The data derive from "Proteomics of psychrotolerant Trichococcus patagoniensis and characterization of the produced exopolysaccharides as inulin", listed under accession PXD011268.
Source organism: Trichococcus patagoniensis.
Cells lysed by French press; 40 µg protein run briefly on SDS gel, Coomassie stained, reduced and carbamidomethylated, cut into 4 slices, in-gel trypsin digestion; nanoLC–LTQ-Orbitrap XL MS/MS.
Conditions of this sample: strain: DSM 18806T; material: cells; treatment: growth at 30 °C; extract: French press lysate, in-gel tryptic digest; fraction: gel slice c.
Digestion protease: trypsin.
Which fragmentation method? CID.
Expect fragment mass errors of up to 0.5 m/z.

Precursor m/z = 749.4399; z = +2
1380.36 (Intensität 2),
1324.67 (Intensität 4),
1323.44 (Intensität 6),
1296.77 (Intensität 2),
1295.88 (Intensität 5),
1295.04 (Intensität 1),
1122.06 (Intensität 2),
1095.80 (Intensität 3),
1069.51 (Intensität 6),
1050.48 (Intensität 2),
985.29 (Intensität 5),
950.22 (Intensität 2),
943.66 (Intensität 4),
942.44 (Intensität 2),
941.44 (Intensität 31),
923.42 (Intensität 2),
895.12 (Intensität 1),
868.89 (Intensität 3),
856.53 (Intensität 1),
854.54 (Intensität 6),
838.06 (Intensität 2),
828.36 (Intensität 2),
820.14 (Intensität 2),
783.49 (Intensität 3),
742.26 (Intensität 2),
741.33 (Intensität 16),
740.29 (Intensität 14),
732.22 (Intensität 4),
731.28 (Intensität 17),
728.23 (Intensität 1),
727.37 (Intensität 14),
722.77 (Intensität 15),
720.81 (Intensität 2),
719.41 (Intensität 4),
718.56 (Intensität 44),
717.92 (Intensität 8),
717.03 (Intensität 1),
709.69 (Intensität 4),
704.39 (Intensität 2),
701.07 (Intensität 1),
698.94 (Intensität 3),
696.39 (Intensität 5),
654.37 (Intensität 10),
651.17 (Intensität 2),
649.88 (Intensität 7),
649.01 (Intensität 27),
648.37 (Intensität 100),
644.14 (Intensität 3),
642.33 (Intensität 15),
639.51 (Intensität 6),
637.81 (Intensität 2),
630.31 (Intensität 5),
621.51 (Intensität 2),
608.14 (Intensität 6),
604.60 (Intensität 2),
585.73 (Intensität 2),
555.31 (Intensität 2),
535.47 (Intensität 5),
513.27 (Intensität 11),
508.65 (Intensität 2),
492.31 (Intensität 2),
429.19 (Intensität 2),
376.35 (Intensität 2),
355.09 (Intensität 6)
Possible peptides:
* TTPEKSLVEPIKR [firm]
Mods: none | Chemical formula: C66H116N18O21 | Matched intensity: 45% | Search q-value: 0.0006 | From protein: Large ribosomal subunit protein uL2 (rplB, A0A2T5IPC1) | Species: Trichococcus patagoniensis | Order taken from the database: P3-E4, P10-K12
Explained peaks:
- b4+, 429.19
- y4+, 513.27
- y9++, 535.47
- y5+, 642.33
- b6+, 644.14
- y11++, 648.37
- y12++, 698.94
- y6+, 741.33
- y6+ iso1, 742.26
- y7+, 854.54
- y8-H2O+, 923.42
- y8+, 941.44
- y8+ iso1, 942.44
- b9+, 985.29
- y9+, 1069.51
- b12+, 1323.44